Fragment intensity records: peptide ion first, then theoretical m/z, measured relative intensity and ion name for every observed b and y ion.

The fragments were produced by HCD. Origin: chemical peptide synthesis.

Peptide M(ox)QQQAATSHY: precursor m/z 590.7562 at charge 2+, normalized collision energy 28
```
1) 182.081 = 17 "y1"
2) 276.101 = 100 "b2"
3) 319.140 = 32 "y2"
4) 404.160 = 38 "b3"
5) 406.172 = 35 "y3"
6) 500.219 = 28 "b9++"
7) 507.220 = 62 "y4"
8) 532.218 = 26 "b4"
9) 578.257 = 67 "y5"
10) 603.255 = 19 "b5"
11) 649.294 = 92 "y6"
12) 674.293 = 23 "b6"
13) 777.353 = 69 "y7"
14) 905.411 = 95 "y8"
15) 1033.470 = 11 "y9"
```

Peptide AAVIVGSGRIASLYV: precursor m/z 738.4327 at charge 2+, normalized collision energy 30
```
1) 118.086 = 4 "y1"
2) 143.081 = 9 "b2"
3) 242.150 = 87 "b3"
4) 281.150 = 58 "y2"
5) 355.234 = 55 "b4"
6) 394.234 = 2 "y3"
7) 406.243 = 3 "b9++"
8) 454.302 = 17 "b5"
9) 462.785 = 3 "b10++"
10) 481.266 = 2 "y4"
11) 483.274 = 1 "y9++"
12) 498.303 = 3 "b11++"
13) 511.324 = 4 "b6"
14) 541.819 = 6 "b12++"
15) 598.356 = 2 "b7"
16) 598.362 = 2 "b13++"
17) 667.396 = 1 "y13++"
18) 811.478 = 6 "b9"
19) 821.488 = 2 "y7"
20) 878.509 = 11 "y8"
21) 924.562 = 6 "b10"
22) 965.541 = 16 "y9"
23) 995.600 = 20 "b11"
24) 1022.563 = 100 "y10"
25) 1082.632 = 23 "b12"
26) 1121.631 = 62 "y11"
27) 1195.716 = 54 "b13"
28) 1234.715 = 19 "y12"
29) 1333.784 = 1 "y13"
30) 1358.779 = 3 "b14"
```

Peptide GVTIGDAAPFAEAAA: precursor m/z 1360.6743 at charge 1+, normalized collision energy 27
```
1) 161.092 = 1 "y2"
2) 232.129 = 1 "y3"
3) 258.145 = 3 "b3"
4) 361.172 = 1 "y4"
5) 371.229 = 1 "b4"
6) 432.209 = 3 "y5"
7) 543.277 = 2 "b6"
8) 579.277 = 1 "y6"
9) 614.314 = 7 "b7"
10) 676.330 = 100 "y7"
11) 685.352 = 20 "b8"
12) 747.367 = 15 "y8"
13) 782.404 = 2 "b9"
14) 818.404 = 1 "y9"
15) 929.473 = 5 "b10"
16) 990.453 = 2 "y11"
17) 1000.510 = 5 "b11"
18) 1103.537 = 1 "y12"
19) 1129.552 = 6 "b12"
20) 1200.589 = 5 "b13"
21) 1204.584 = 1 "y13"
22) 1271.627 = 3 "b14"
```

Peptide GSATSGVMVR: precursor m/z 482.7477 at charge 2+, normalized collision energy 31
```
1) 145.061 = 12 "b2"
2) 175.119 = 13 "y1"
3) 216.098 = 4 "b3"
4) 274.187 = 5 "y2"
5) 317.146 = 10 "b4"
6) 324.679 = 1 "y6++"
7) 375.202 = 4 "y7++"
8) 404.178 = 2 "b5"
9) 405.228 = 23 "y3"
10) 504.296 = 13 "y4"
11) 561.318 = 67 "y5"
12) 648.350 = 100 "y6"
13) 749.397 = 63 "y7"
14) 820.435 = 20 "y8"
```

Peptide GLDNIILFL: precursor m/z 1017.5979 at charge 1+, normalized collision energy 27
```
1) 279.170 = 20 "y2"
2) 286.140 = 34 "b3"
3) 400.183 = 15 "b4"
4) 513.267 = 51 "b5"
5) 626.351 = 44 "b6"
6) 739.435 = 37 "b7"
7) 886.503 = 100 "b8"
```

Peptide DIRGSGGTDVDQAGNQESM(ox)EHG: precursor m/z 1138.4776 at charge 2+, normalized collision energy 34
```
1) 213.098 = 100 "y2"
2) 342.141 = 27 "y3"
3) 385.219 = 18 "b3"
4) 529.273 = 9 "b5"
5) 576.208 = 30 "y5"
6) 705.251 = 10 "y6"
7) 744.363 = 15 "b8"
8) 786.356 = 11 "b16++"
9) 859.390 = 73 "b9"
10) 958.459 = 34 "b10"
11) 1073.486 = 75 "b11"
12) 1080.964 = 17 "y21++"
13) 1201.544 = 15 "b12"
14) 1272.582 = 14 "b13"
```

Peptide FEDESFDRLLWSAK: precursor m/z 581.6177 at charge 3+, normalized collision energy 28
```
1) 147.113 = 3 "y1"
2) 218.150 = 2 "y2"
3) 277.118 = 17 "b2"
4) 305.182 = 3 "y3"
5) 392.145 = 3 "b3"
6) 437.269 = 1 "y7++"
7) 491.261 = 3 "y4"
8) 494.782 = 1 "y8++"
9) 521.188 = 1 "b4"
10) 568.317 = 2 "y9++"
11) 570.254 = 1 "b9++"
12) 604.345 = 1 "y5"
13) 611.833 = 11 "y10++"
14) 626.796 = 1 "b10++"
15) 676.354 = 13 "y11++"
16) 717.429 = 1 "y6"
17) 733.867 = 100 "y12++"
18) 798.389 = 41 "y13++"
19) 873.531 = 1 "y7"
20) 1252.584 = 1 "b10"
```

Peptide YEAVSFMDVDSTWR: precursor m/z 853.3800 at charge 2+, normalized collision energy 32
```
1) 175.119 = 11 "y1"
2) 293.113 = 90 "b2"
3) 361.198 = 4 "y2"
4) 364.150 = 71 "b3"
5) 462.246 = 3 "y3"
6) 463.219 = 3 "b4"
7) 549.278 = 34 "y4"
8) 664.305 = 11 "y5"
9) 697.319 = 2 "b6"
10) 763.373 = 25 "y6"
11) 878.400 = 25 "y7"
12) 1009.441 = 41 "y8"
13) 1156.509 = 39 "y9"
14) 1243.541 = 100 "y10"
15) 1342.610 = 25 "y11"
16) 1413.647 = 21 "y12"
```

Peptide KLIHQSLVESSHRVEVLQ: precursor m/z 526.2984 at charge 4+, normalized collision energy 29
```
1) 147.076 = 100 "y1"
2) 246.668 = 4 "b4++"
3) 260.160 = 19 "y2"
4) 354.214 = 5 "b6++"
5) 410.756 = 5 "b7++"
6) 460.290 = 7 "b8++"
7) 492.329 = 7 "b4"
8) 505.951 = 5 "b13+++"
9) 524.811 = 6 "b9++"
10) 568.327 = 5 "b10++"
11) 581.988 = 77 "b15+++"
12) 615.011 = 81 "b16+++"
13) 620.388 = 4 "b5"
14) 652.706 = 25 "b17+++"
15) 741.899 = 5 "y13++"
16) 872.479 = 36 "b15++"
17) 922.013 = 39 "b16++"
```

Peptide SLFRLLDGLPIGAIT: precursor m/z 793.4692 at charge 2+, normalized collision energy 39
```
1) 120.066 = 10 "y1"
2) 201.123 = 15 "b2"
3) 233.150 = 20 "y2"
4) 348.192 = 3 "b3"
5) 451.758 = 4 "b8++"
6) 504.293 = 30 "b4"
7) 508.300 = 2 "b9++"
8) 556.827 = 7 "b10++"
9) 571.345 = 8 "y6"
10) 617.377 = 12 "b5"
11) 730.461 = 23 "b6"
12) 845.488 = 100 "b7"
13) 902.509 = 49 "b8"
14) 1015.594 = 96 "b9"
15) 1112.646 = 2 "b10"
16) 1225.730 = 3 "b11"
17) 1238.747 = 2 "y12"
18) 1282.752 = 10 "b12"
19) 1353.789 = 12 "b13"
```

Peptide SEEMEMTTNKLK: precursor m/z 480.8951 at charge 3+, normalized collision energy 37
```
1) 147.113 = 100 "y1"
2) 217.082 = 74 "b2"
3) 260.197 = 20 "y2"
4) 346.124 = 20 "b3"
5) 502.335 = 17 "y4"
6) 603.382 = 40 "y5"
7) 677.323 = 12 "y11++"
8) 704.430 = 61 "y6"
9) 835.471 = 22 "y7"
10) 964.513 = 40 "y8"
```

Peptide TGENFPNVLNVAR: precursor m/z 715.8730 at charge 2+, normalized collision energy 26
```
1) 159.076 = 6 "b2"
2) 175.119 = 9 "y1"
3) 246.156 = 5 "y2"
4) 288.119 = 8 "b3"
5) 345.224 = 2 "y3"
6) 402.162 = 10 "b4"
7) 441.761 = 10 "y8++"
8) 459.267 = 7 "y4"
9) 515.296 = 4 "y9++"
10) 549.230 = 27 "b5"
11) 572.352 = 13 "y5"
12) 671.420 = 2 "y6"
13) 785.463 = 4 "y7"
14) 859.394 = 3 "b8"
15) 882.516 = 100 "y8"
16) 972.479 = 3 "b9"
17) 1029.584 = 10 "y9"
18) 1143.627 = 7 "y10"
```

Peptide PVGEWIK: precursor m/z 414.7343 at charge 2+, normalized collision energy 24
```
1) 147.113 = 23 "y1"
2) 197.128 = 49 "b2"
3) 254.150 = 2 "b3"
4) 260.197 = 5 "y2"
5) 366.208 = 1 "y6++"
6) 383.193 = 8 "b4"
7) 446.276 = 6 "y3"
8) 569.272 = 10 "b5"
9) 575.319 = 2 "y4"
10) 632.340 = 100 "y5"
11) 682.356 = 7 "b6"
12) 731.409 = 39 "y6"
```